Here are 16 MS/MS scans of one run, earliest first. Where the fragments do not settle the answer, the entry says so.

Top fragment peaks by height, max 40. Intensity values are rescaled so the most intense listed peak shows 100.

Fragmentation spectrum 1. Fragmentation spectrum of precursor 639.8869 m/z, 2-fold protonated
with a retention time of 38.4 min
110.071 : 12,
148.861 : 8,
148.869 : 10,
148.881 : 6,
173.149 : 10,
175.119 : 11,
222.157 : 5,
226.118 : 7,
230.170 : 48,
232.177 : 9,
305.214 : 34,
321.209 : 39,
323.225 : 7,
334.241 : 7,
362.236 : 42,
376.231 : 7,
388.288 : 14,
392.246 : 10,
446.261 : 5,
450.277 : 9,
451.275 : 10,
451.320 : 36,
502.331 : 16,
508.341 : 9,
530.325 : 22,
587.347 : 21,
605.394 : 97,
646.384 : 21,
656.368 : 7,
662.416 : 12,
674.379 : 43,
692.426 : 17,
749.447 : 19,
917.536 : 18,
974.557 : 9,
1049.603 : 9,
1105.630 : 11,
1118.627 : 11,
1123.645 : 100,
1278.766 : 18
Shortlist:
* [+304.2071]-GPAGSPGK[+304.2071] (near certain)
Modified residues: a TMTpro tag on the N-terminus and a TMTpro tag on K8; Calculated monoisotopic mass: 1277.7589 Da; Precursor error: +0.3 ppm; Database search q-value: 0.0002; Stretches of unproven order: P2-A3
Peak labels: 605.394: y3; 674.379: b5; 362.236: b1; 451.320: y1; 305.214: cleaved tag; 530.325: b3; 646.384: a5; 587.347: b4; 749.447: y5; 1278.766: prec; 917.536: y7; 692.426: y4; 502.331: a3; 508.341: y2; 334.241: a1; 656.368: b5-H2O; 226.118: internal PAG

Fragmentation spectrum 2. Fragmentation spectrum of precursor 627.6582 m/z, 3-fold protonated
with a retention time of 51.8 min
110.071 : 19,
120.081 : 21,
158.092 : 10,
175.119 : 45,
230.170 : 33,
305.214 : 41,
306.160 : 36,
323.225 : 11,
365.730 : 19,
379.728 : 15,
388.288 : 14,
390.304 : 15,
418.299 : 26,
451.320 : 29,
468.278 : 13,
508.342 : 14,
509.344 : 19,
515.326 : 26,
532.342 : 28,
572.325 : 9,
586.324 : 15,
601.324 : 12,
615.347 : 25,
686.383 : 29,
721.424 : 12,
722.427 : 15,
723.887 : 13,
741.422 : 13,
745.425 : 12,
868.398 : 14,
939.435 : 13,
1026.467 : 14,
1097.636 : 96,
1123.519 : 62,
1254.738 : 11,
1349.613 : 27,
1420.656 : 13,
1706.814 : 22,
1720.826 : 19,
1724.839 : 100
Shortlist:
* [+304.2071]-RAPEPSAGTFQEMR (near certain)
Modified residues: a TMTpro tag on the N-terminus; Calculated monoisotopic mass: 1879.9535 Da; Precursor error: -0.4 ppm; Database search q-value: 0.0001; Stretches of unproven order: P3-E4, G8-T9, F10-Q11
Peak labels: 1123.519: y10; 175.119: y1; 305.214: cleaved tag; 306.160: y2; 1349.613: y12; 515.326: b2-NH3; 120.081: imm(F); 379.728: b4(2+); 586.324: b9(2+); 1026.467: y9; 868.398: y7; 723.887: b11(2+); 939.435: y8; 741.422: b4-NH3; 1420.656: y13; 158.092: y1-NH3

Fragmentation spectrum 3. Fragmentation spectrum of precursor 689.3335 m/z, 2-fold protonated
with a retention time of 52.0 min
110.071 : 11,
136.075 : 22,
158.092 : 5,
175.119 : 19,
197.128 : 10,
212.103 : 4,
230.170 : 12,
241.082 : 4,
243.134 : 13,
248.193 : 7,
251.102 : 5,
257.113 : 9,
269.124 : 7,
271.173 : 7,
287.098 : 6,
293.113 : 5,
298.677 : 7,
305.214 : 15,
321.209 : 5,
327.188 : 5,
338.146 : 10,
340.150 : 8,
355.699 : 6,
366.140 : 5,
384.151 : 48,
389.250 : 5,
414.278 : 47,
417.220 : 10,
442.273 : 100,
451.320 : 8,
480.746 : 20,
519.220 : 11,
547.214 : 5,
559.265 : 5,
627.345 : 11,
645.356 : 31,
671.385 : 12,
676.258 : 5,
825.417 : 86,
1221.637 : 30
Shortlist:
* [+304.2071]-HPGGGDYEEL (very likely)
Modified residues: a TMTpro tag on the N-terminus; Calculated monoisotopic mass: 1376.6533 Da; Precursor error: -0.6 ppm; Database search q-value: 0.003; Stretches of unproven order: P2-G5, Y7-E8, E9-L10
Peak labels: 442.273: b1; 825.417: b6; 384.151: internal PGGGD; 414.278: a1; 136.075: imm(Y); 305.214: cleaved tag; 243.134: y2-H2O; 110.071: imm(H); 269.124: internal PGGG; 355.699: b5(2+); 287.098: internal GGGD; 293.113: internal YE; 559.265: b8(2+); 547.214: internal PGGGDY; 212.103: internal PGG

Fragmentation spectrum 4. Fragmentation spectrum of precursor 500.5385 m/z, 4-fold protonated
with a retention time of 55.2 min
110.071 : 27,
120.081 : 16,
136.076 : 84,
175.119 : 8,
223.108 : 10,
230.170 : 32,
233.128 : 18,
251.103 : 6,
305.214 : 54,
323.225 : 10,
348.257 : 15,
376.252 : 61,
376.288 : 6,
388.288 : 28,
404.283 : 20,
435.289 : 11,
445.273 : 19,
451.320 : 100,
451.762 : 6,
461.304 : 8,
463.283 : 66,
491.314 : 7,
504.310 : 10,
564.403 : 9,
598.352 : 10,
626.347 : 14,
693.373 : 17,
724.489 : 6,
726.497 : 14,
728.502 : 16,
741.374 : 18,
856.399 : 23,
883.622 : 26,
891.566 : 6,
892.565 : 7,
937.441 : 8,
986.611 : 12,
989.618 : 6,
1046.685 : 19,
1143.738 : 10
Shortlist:
* [+304.2071]-ASYDDPYK[+304.2071]K[+304.2071] (near certain)
Modified residues: a TMTpro tag on the N-terminus, a TMTpro tag on K8 and a TMTpro tag on K9; Calculated monoisotopic mass: 1998.1244 Da; Precursor error: +0.3 ppm; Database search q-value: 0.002; Stretches of unproven order: none
Peak labels: 451.320: y1; 136.076: imm(Y); 463.283: b2; 376.252: b1; 305.214: cleaved tag; 883.622: y2; 856.399: b5; 1046.685: y3; 445.273: b2-H2O; 741.374: b4; 348.257: a1; 626.347: b3; 435.289: a2; 1143.738: y4; 223.108: internal SY-CO; 598.352: a3; 251.103: internal SY

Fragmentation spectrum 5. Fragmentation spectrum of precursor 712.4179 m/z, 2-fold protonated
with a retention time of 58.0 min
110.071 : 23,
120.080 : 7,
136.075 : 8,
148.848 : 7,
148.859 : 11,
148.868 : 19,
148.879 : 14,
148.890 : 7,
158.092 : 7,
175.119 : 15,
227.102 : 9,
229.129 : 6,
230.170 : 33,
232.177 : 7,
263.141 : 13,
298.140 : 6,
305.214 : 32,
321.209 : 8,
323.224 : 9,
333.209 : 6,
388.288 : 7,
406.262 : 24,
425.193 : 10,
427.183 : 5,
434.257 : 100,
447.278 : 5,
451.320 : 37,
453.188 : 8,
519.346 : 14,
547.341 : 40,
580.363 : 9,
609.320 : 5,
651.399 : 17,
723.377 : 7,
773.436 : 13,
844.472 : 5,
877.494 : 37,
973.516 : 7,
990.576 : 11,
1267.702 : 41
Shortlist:
* [+304.2071]-ELPEAEK[+304.2071] (near certain)
Modified residues: a TMTpro tag on the N-terminus and a TMTpro tag on K7; Calculated monoisotopic mass: 1422.8215 Da; Precursor error: -0.2 ppm; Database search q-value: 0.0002; Stretches of unproven order: P3-E4
Peak labels: 434.257: b1; 547.341: b2; 451.320: y1; 877.494: y5; 305.214: cleaved tag; 406.262: a1; 651.399: y3; 519.346: a2; 773.436: b4; 990.576: y6; 580.363: y2; 227.102: internal PE; 973.516: b6; 298.140: internal PEA; 427.183: internal PEAE; 844.472: b5

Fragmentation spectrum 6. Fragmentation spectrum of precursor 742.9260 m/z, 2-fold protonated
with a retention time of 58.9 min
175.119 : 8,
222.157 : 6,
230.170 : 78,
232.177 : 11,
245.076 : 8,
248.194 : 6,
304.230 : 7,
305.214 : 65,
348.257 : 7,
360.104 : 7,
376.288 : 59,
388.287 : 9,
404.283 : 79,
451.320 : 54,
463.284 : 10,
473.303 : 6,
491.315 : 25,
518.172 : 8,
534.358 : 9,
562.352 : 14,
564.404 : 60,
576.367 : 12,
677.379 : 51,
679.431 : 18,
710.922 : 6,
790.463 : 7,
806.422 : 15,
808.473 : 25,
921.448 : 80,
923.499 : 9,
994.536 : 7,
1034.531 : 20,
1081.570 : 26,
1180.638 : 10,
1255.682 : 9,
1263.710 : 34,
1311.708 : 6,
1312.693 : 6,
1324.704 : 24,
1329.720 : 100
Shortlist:
* [+304.2071]-VSADEDLK[+304.2071] (near certain)
Modified residues: a TMTpro tag on the N-terminus and a TMTpro tag on K8; Calculated monoisotopic mass: 1483.8379 Da; Precursor error: -0.3 ppm; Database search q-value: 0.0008; Stretches of unproven order: none
Peak labels: 921.448: b6; 404.283: b1; 305.214: cleaved tag; 564.404: y2; 376.288: a1; 451.320: y1; 677.379: b4; 1081.570: y7; 491.315: b2; 808.473: y4; 1034.531: b7; 679.431: y3; 806.422: b5; 562.352: b3; 534.358: a3; 923.499: y5; 245.076: internal DE; 790.463: y4-H2O; 360.104: internal DED; 994.536: y6; 473.303: b2-H2O

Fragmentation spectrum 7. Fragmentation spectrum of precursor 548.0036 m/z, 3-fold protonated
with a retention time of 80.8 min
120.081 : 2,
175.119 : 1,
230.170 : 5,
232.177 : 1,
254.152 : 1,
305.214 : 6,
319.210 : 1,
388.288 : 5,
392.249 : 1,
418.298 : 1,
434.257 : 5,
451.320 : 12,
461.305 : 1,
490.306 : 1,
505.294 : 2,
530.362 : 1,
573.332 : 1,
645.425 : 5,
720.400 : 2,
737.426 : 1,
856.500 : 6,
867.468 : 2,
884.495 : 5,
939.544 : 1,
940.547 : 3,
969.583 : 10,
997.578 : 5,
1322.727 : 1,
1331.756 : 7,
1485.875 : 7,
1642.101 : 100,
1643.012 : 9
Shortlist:
* [+304.2071]-REFFLPPK[+304.2071] (near certain)
Modified residues: a TMTpro tag on the N-terminus and a TMTpro tag on K8; Calculated monoisotopic mass: 1640.9899 Da; Precursor error: -0.6 ppm; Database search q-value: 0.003; Stretches of unproven order: R1-F3
Peak labels: 451.320: y1; 969.583: a5; 856.500: a4; 305.214: cleaved tag; 645.425: y3; 884.495: b4; 997.578: b5; 120.081: imm(F); 720.400: b3-NH3; 867.468: b4-NH3; 530.362: y2-H2O; 737.426: b3; 573.332: b2-NH3

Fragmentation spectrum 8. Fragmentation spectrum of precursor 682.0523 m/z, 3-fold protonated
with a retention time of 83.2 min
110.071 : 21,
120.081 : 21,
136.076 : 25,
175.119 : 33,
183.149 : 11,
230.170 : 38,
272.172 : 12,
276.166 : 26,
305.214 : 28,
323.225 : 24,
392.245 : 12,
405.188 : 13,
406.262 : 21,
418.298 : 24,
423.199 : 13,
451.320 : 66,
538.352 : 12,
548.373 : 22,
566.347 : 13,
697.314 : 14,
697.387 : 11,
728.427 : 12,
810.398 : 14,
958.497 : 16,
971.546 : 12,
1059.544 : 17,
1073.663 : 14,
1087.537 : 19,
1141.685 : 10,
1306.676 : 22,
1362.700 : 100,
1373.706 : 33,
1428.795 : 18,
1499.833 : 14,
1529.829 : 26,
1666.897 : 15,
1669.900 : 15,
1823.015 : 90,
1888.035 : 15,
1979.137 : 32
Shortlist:
* [+304.2071]-LIRDEGLM[+15.9949]VMDK[+304.2071] (very likely)
Modified residues: a TMTpro tag on the N-terminus, oxidation on M8 and a TMTpro tag on K12; Calculated monoisotopic mass: 2043.1354 Da; Precursor error: -0.1 ppm; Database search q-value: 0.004; Stretches of unproven order: I2-V9
Peak labels: 451.320: y1; 305.214: cleaved tag; 1529.829: b11-CH4SO; 418.298: b1; 566.347: y2; 971.546: b6-NH3; 697.387: y3

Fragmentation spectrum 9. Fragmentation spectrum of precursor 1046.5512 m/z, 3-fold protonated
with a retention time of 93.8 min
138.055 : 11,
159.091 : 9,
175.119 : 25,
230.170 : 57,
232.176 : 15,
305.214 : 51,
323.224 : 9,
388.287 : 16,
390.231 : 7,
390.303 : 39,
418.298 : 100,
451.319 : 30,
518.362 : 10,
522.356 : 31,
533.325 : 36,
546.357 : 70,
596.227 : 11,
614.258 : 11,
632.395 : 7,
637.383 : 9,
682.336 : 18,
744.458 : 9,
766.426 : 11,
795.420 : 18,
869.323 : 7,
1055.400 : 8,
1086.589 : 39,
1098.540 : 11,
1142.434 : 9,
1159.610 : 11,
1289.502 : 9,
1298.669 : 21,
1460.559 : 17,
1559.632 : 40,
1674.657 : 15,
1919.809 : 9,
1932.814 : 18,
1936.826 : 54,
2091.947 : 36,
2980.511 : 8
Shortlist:
* [+304.2071]-LQPTWNDLGDK[+304.2071]YNSMEDAK[+304.2071] (near certain)
Modified residues: a TMTpro tag on the N-terminus, a TMTpro tag on K11 and a TMTpro tag on K19; Calculated monoisotopic mass: 3136.6321 Da; Precursor error: -0.1 ppm; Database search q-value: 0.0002; Stretches of unproven order: P3-T4, W5-D7, L8-Y12, N13-M15
Peak labels: 418.298: b1; 546.357: b2; 305.214: cleaved tag; 390.303: a1; 522.356: y2; 451.319: y1; 1098.540: y7; 766.426: y4; 614.258: internal PTWND; 1159.610: b7; 518.362: a2; 637.383: y3; 159.091: imm(W); 744.458: b4

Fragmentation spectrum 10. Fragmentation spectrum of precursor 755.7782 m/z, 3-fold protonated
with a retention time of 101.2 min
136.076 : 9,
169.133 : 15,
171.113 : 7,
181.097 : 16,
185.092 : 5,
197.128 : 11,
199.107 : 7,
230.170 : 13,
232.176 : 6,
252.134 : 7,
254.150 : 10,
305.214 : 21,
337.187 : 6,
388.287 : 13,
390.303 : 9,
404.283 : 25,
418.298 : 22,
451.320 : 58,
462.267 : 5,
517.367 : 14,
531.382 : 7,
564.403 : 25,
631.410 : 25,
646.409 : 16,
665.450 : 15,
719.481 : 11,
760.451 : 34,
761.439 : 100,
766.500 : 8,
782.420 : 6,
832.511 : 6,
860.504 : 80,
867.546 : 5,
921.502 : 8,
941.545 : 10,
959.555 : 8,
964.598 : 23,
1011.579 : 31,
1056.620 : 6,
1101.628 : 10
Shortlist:
* [+304.2071]-ILDDVPVGTSPTTTLK[+304.2071] (near certain)
Modified residues: a TMTpro tag on the N-terminus and a TMTpro tag on K16; Calculated monoisotopic mass: 2264.3125 Da; Precursor error: +0.1 ppm; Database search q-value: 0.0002; Stretches of unproven order: P6-V7, G8-S10
Peak labels: 761.439: b4; 860.504: b5; 451.320: y1; 564.403: y2; 964.598: y6; 418.298: b1; 305.214: cleaved tag; 646.409: b3; 181.097: internal PT-H2O; 169.133: internal VP-CO; 665.450: y3; 197.128: internal VP; 254.150: internal PVG; 390.303: a1; 766.500: y4; 199.107: internal PT; 171.113: internal PT-CO; 531.382: b2; 832.511: a5; 1056.620: b7; 185.092: internal SP; 867.546: y5

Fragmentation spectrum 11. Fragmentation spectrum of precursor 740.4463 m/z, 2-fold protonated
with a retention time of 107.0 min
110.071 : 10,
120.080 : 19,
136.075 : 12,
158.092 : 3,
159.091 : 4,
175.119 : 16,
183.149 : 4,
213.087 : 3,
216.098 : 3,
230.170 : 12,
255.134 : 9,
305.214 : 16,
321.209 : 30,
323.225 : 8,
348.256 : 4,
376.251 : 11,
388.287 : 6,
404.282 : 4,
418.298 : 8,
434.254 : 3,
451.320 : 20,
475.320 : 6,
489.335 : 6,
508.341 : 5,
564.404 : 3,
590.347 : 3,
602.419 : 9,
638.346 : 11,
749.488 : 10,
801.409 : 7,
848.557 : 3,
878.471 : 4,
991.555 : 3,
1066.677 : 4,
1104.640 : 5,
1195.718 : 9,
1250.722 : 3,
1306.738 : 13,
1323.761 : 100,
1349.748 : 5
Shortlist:
* [+304.2071]-ALLFVNTLER (near certain)
Modified residues: a TMTpro tag on the N-terminus; Calculated monoisotopic mass: 1478.8782 Da; Precursor error: -0.1 ppm; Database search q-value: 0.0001; Stretches of unproven order: N6-E9
Peak labels: 120.080: imm(F); 305.214: cleaved tag; 175.119: y1; 376.251: b1; 749.488: b4; 602.419: b3; 489.335: b2; 1104.640: y9; 348.256: a1; 878.471: y7; 848.557: b5; 991.555: y8; 158.092: y1-NH3

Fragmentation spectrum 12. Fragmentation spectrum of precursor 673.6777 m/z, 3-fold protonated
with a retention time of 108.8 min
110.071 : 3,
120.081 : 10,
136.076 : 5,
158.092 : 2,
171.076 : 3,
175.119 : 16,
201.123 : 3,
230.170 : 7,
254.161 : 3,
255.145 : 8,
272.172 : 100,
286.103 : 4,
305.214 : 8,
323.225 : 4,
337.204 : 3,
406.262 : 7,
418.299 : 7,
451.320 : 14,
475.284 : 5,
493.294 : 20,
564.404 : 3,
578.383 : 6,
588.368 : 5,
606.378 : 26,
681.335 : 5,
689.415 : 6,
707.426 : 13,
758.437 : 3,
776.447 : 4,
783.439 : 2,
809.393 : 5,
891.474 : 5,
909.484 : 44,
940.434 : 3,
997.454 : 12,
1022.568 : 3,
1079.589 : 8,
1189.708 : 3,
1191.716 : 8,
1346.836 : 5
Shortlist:
* [+304.2071]-TSITSDIGMQFFDPR (near certain)
Modified residues: a TMTpro tag on the N-terminus; Calculated monoisotopic mass: 2018.0104 Da; Precursor error: +0.4 ppm; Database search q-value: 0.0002; Stretches of unproven order: S5-D6, F11-D13
Peak labels: 272.172: y2; 909.484: b6; 606.378: b3; 493.294: b2; 175.119: y1; 707.426: b4; 997.454: y8; 120.081: imm(F); 1079.589: b8; 255.145: y2-NH3; 305.214: cleaved tag; 406.262: b1; 578.383: a3; 689.415: b4-H2O; 891.474: b6-H2O; 475.284: b2-H2O; 681.335: y5; 588.368: b3-H2O; 809.393: y6; 776.447: b5-H2O; 1022.568: b7; 201.123: internal SI; 940.434: y7; 254.161: y2-H2O; 158.092: y1-NH3

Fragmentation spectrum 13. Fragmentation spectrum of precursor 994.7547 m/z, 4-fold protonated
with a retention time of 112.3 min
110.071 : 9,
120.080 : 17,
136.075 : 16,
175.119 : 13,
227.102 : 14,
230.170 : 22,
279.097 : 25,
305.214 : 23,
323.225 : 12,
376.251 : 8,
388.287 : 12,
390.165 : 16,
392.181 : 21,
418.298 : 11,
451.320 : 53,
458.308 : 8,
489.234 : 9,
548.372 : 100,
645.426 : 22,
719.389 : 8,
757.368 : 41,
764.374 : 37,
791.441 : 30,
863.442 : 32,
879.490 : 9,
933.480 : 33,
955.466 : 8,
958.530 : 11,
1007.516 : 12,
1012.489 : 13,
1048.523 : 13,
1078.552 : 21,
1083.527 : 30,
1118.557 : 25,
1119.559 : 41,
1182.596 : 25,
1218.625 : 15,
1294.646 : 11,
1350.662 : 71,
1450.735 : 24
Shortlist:
* [+304.2071]-YSSDPTGAVTEDNIDDAFLPVPEYVNQSVPK[+304.2071] (toss-up)
Peak labels: 548.372: y2; 451.320: y1; 757.368: b4; 1083.527: b8; 1182.596: b9; 305.214: cleaved tag; 392.181: internal EYV; 120.080: imm(F); 390.165: internal PEY; 136.075: imm(Y); 1012.489: b7; 489.234: internal VPEY; 955.466: b6

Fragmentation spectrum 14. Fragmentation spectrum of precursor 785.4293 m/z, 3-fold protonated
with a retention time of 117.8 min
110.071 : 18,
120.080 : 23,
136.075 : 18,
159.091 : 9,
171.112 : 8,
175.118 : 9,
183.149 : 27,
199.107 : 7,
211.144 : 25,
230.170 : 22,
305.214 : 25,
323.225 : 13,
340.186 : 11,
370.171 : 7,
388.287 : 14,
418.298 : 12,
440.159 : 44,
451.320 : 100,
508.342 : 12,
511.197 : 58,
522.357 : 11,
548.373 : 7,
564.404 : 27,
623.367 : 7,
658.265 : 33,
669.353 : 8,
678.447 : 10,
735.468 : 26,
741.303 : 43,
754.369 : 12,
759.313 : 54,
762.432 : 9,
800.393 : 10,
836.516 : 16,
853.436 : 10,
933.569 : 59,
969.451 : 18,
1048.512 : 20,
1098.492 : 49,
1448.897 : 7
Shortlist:
* [+42.0106]-MEHAFTPLEPLLPTGNLK[+304.2071] (near certain)
Modified residues: acetylation on the N-terminus and a TMTpro tag on K18; Calculated monoisotopic mass: 2353.2676 Da; Precursor error: -0.7 ppm; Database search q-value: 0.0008; Stretches of unproven order: M1-H3, P7-L8, P10-L12
Peak labels: 451.320: y1; 933.569: y6; 511.197: b4; 759.313: b6; 1098.492: b9; 440.159: b3; 741.303: b6-H2O; 658.265: b5; 183.149: internal PL-CO; 564.404: y2; 735.468: y4; 305.214: cleaved tag; 211.144: internal PL; 120.080: imm(F); 969.451: b8; 110.071: imm(H); 836.516: y5; 340.186: internal PLE; 678.447: y3; 171.112: internal TP-CO; 199.107: internal TP; 370.171: internal PTGN

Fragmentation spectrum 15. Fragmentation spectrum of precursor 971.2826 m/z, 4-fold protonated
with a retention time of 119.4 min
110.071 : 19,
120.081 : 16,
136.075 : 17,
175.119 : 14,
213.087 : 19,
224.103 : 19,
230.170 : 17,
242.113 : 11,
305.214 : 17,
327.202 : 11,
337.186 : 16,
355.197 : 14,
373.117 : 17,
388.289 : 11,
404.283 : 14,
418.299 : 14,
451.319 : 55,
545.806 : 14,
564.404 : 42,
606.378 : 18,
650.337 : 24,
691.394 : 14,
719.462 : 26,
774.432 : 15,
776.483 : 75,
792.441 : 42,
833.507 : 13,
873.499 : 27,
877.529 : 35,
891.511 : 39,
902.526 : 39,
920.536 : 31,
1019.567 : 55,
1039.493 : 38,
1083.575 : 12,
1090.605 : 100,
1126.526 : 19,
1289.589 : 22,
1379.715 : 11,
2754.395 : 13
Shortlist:
* [+304.2071]-VGTETVQAPGSLVISAYAVC[+57.0215]PDITATVTPDLK[+304.2071] (very likely)
Modified residues: a TMTpro tag on the N-terminus, carbamidomethylation on C20 and a TMTpro tag on K32; Calculated monoisotopic mass: 3881.0993 Da; Precursor error: +0.5 ppm; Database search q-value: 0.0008; Stretches of unproven order: G2-E4, P9-V27, P29-D30
Peak labels: 1090.605: b8; 776.483: y4; 1019.567: b7; 451.319: y1; 564.404: y2; 792.441: b5; 891.511: b6; 877.529: y5; 873.499: b6-H2O; 213.087: internal PD; 224.103: internal PGS-H2O; 373.117: internal C[+57.0215]PD; 136.075: imm(Y); 305.214: cleaved tag; 774.432: b5-H2O; 404.283: b1; 355.197: internal PGSL; 691.394: b4; 242.113: internal PGS
Probable second peptide in the scan: [+304.2071]-STLINSLFLTDLYSPEYPGPSHR/3 at m/z 971.18, with 175.119: y1; 606.378: b3; 650.337: y6; 719.462: b4; 833.507: b5; 920.536: b6; 1039.493: y9; 1126.526: y10; 1289.589: y11

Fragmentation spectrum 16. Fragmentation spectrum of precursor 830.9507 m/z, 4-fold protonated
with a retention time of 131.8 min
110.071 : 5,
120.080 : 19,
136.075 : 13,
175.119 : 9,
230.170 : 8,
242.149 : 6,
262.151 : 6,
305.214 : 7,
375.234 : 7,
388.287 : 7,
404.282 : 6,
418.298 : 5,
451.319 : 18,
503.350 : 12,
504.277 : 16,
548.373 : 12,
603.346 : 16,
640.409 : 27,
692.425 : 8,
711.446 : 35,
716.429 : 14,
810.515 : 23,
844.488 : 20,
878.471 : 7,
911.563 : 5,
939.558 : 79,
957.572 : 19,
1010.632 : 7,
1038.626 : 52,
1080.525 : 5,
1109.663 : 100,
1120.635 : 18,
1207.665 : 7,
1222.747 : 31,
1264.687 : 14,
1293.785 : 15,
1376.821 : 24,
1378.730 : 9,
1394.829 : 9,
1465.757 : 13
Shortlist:
* [+304.2071]-VVHAVEVALATFNAESNGSYLQLVEISR (near certain)
Modified residues: a TMTpro tag on the N-terminus; Calculated monoisotopic mass: 3319.7737 Da; Precursor error: -0.0 ppm; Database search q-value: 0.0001; Stretches of unproven order: F12-E15
Peak labels: 1109.663: b8; 939.558: b6; 1038.626: b7; 711.446: b4; 1222.747: b9; 640.409: b3; 1376.821: b11-H2O; 810.515: b5; 844.488: y7; 957.572: y8; 120.080: imm(F); 1120.635: y9; 504.277: y4; 603.346: y5; 1293.785: b10; 1264.687: y11; 716.429: y6; 136.075: imm(Y); 1465.757: y13; 503.350: b2; 1394.829: b11; 1378.730: y12; 175.119: y1; 305.214: cleaved tag; 1207.665: y10; 375.234: y3; 1010.632: a7; 404.282: b1; 262.151: y2; 242.149: internal LQ; 110.071: imm(H); 911.563: a6

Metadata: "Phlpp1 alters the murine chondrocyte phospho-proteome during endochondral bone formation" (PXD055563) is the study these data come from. Source organism: Mus musculus. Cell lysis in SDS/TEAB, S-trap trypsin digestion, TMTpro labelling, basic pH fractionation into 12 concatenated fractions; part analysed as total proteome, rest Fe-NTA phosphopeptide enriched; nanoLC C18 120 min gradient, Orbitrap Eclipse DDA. Sample details: material: chondrocytes; extract: total protein (unenriched); fraction: 07. Digestion was done with trypsin.